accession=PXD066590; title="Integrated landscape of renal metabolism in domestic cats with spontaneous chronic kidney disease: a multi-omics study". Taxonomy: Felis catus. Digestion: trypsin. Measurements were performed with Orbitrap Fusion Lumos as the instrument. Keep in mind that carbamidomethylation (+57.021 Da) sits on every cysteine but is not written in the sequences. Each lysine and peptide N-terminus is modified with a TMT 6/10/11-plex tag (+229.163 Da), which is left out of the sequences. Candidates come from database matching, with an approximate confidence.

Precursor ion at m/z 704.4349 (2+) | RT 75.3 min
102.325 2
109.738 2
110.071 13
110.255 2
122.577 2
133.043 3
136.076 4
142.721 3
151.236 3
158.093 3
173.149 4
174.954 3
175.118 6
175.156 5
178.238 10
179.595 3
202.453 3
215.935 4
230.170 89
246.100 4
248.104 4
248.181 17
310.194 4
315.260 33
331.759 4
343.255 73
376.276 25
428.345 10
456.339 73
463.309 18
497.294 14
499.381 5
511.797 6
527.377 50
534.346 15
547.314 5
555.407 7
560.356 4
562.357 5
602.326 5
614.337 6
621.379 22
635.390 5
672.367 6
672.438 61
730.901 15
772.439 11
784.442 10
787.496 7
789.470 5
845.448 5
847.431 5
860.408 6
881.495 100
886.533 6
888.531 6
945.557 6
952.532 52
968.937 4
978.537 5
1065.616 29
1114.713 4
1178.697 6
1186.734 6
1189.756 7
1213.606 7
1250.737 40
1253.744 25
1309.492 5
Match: LIAPYSASK - 99%
Mods: only the fixed ones
Elemental formula: C60[13C]8H112N12[15N]2O17
Calculated monoisotopic mass: 1406.8539 Da
Error: +1.0 ppm
Share of listed intensity explained: 61%
Cleavages seen: 8 of 8
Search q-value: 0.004
Observed mass: 1406.855 Da
Order taken from the database: none
Fragment assignments: y1 = 376.276; y2 = 463.309; y3 = 534.346; y4 = 621.379; y5 = 784.442; y6 = 881.495; y7 = 952.532; y8 = 1065.616; b1 = 343.255; b2 = 456.339; b3 = 527.377; b5 = 787.496; b7 = 945.557; a1 = 315.260; a2 = 428.345; a3 = 499.381; imm Y = 136.076; intact tag = 230.170